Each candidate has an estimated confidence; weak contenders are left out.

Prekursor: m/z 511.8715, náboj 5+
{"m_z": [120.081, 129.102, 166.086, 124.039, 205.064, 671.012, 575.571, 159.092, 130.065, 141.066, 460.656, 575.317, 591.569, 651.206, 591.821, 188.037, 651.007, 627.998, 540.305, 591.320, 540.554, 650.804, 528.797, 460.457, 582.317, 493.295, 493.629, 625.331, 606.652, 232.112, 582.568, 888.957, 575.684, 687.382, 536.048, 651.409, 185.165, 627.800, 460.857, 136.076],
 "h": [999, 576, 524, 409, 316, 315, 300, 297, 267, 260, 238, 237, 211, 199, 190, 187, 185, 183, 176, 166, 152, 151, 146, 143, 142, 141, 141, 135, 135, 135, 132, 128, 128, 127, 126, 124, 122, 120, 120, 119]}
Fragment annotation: immonium F = 120.08, y1+ = 166.09, b2+ = 205.06, y15+++ = 671.01, immonium W = 159.09, b2-CH4SO+ = 141.07, y9++ = 625.33, b14++ = 888.96
Candidates, best first:
  GM[Oxidation]VLKPHFHKDWQRRVATWF (90%)
Modified residues: oxidation on M2; Error: +1.7 ppm; Cleavages seen: 5 of 19; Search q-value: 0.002; From protein: Large ribosomal subunit protein eL13 (RPL13, P26373); Residues: 7-26; Neutral mass: 2554.321 Da; Order not shown by the fragments: G1-M2, V3-K5, P6-D11, W12-R14, R15-W19

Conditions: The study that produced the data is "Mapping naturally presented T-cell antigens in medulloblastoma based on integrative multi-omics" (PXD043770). Sample species: Homo sapiens. Experimental condition: material: brain tumor tissue; clinical group: medulloblastoma; extract: HLA class II immunoprecipitation (Tü39 and L243). Digestion: none; peptides measured without protease treatment. Instrument: Orbitrap Fusion Lumos; fragmentation: HCD.